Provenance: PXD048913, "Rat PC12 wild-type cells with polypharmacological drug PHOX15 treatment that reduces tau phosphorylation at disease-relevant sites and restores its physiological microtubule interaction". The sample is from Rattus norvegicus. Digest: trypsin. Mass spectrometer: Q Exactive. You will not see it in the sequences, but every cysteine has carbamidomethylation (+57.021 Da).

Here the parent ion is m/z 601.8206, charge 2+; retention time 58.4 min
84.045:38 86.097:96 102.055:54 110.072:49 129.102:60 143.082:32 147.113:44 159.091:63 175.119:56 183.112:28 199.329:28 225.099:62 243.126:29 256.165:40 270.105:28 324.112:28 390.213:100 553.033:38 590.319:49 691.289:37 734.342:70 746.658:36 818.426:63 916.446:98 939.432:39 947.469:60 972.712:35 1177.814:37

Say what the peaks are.
147.11 [y1], 590.32 [y5], 818.43 [y7], 947.47 [y8], 143.08 [b2], 256.17 [b3], 129.10 [y1-18], 84.05 [immonium E-18], 86.10 [immonium L/I], 102.06 [immonium E]

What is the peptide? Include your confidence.
AALEDLTGREK
Confidence in the match: 99%

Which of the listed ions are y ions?
y1, y5, y7 and y8.

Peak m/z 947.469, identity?
m/z 947.469 is assigned as y8, that is, the last 8 residues (EDLTGREK), charge 1+.

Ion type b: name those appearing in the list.
b2 and b3.